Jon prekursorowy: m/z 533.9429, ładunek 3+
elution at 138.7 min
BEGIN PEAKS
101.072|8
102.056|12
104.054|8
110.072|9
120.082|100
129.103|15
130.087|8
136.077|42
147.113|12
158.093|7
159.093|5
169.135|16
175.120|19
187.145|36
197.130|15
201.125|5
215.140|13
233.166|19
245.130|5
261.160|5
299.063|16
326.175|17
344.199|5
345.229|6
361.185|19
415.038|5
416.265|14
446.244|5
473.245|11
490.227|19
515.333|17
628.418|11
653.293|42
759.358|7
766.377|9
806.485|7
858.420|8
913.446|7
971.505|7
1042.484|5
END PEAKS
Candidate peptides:
1. TIFPVEFIYEGER: 0.99
Elemental formula: C76H110N16O22; Precursor error: +5.5 ppm; Backbone bonds with an ion: 8 of 12; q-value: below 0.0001; Protein: Acetyl-CoA carboxylase (ACC1, A0A1D8PRR7); Residues: 657-669
Marked peaks:
175.12,y1
361.19,y3
490.23,y4
653.29,y5
766.38,y6
913.45,y7
1042.48,y8
215.14,b2
158.09,y1-NH3
197.13,b2-H2O
344.20,b3-H2O
187.15,a2
233.17,internal IF-CO
245.13,internal FP
261.16,internal IF
326.18,internal PVE
473.25,internal FPVE
102.06,immonium E
120.08,immonium F
136.08,immonium Y
Probably mixed in: KSDLEADVLLVAIGR (3+), giving y3 345.23, y4 416.27, y5 515.33, y6 628.42, b7 759.36, b8 858.42, b9 971.51

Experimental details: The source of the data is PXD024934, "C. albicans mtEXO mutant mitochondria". The sample was sourced from Candida albicans. Peptides were generated by digestion with trypsin. Recorded with HCD fragmentation (instrument: LTQ Orbitrap Elite).